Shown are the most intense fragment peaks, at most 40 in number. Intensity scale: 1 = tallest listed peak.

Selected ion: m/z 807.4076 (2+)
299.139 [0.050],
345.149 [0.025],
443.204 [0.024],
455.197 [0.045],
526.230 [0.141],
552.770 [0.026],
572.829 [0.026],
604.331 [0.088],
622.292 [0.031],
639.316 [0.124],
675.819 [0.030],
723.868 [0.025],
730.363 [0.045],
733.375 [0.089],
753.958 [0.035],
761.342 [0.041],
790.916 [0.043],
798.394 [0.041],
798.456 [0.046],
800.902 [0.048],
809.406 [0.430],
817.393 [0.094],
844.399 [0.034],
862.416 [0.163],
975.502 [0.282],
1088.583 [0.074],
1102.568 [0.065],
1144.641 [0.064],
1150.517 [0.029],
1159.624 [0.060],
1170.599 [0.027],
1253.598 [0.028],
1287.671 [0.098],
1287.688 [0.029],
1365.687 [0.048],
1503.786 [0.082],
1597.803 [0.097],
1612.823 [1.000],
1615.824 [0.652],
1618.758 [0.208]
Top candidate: YYQAILEENK(hib)EK
Conf.: 85%
Alternative assignments: YYQAILEENKEK(hib) 5%
Localization is not certain.
Monoisotopic mass: 1612.7985 Da | Precursor mass error: +1.4 ppm | Intensity explained: 28% | Bond coverage: 7 of 11 | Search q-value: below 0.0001 | Order not fixed by the main ion series: N9-K12
Fragment assignments, assuming the first: 299.139: a2 | 455.197: b3 | 526.230: b4 | 604.331: y4 | 622.292: b5-NH3 | 639.316: b5 | 733.375: y5 | 844.399: y6-H2O | 862.416: y6 | 975.502: y7 | 1088.583: y8 | 1159.624: y9 | 1287.671: y10

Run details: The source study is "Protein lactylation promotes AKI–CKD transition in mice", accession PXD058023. The biological material was derived from Mus musculus. Experimental condition: material: kidney. Protease for the digest: trypsin. Measured on timsTOF Pro. These are deconvoluted peaks, so an ion of higher charge, the precursor included, can appear at its 1+ m/z.